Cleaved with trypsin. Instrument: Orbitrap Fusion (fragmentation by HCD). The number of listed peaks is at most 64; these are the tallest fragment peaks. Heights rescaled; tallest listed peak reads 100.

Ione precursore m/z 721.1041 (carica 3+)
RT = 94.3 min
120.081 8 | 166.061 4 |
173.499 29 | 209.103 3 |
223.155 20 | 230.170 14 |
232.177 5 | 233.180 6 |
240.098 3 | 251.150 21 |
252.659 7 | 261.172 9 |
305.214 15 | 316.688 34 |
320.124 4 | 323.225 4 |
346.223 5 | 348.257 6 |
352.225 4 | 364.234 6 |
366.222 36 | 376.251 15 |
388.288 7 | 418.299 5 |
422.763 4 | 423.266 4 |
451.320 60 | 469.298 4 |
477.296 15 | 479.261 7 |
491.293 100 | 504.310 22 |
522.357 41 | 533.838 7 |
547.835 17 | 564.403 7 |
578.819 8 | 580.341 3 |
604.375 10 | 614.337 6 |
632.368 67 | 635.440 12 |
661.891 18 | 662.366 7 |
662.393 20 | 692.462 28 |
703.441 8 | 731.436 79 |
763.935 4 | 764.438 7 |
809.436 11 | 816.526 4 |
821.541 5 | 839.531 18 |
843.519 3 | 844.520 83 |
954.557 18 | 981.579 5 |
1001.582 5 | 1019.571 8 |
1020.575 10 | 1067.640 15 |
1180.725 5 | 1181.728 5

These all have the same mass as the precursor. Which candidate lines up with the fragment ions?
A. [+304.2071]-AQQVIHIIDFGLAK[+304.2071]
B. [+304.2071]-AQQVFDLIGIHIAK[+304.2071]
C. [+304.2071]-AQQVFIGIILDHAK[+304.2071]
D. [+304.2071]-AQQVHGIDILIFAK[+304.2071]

Answer: A
Matched b and y fragment ions: 19 for A, 8 for B, 6 for C and 6 for D.

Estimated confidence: 0.99
Ions assigned:
* 120.081 = imm F
* 223.155 = internal-IH-CO
* 251.150 = internal-IH
* 305.214 = tag ion
* 320.124 = internal-DFG
* 348.257 = a1
* 364.234 = internal-IHI
* 376.251 = b1
* 451.320 = y1
* 479.261 = internal-HIID
* 491.293 = b6²⁺
* 504.310 = b2
* 522.357 = y2
* 547.835 = b7²⁺
* 604.375 = b8²⁺
* 632.368 = b3
* 635.440 = y3
* 661.891 = b9²⁺
* 662.393 = b9²⁺ M+1
* 692.462 = y4
* 703.441 = a4
* 731.436 = b4
* 763.935 = b11²⁺
* 764.438 = b11²⁺ M+1
* 816.526 = a5
* 839.531 = y5
* 844.520 = b5
* 954.557 = y6
* 981.579 = b6
* 1067.640 = y7
* 1180.725 = y8
* 1181.728 = y8 M+1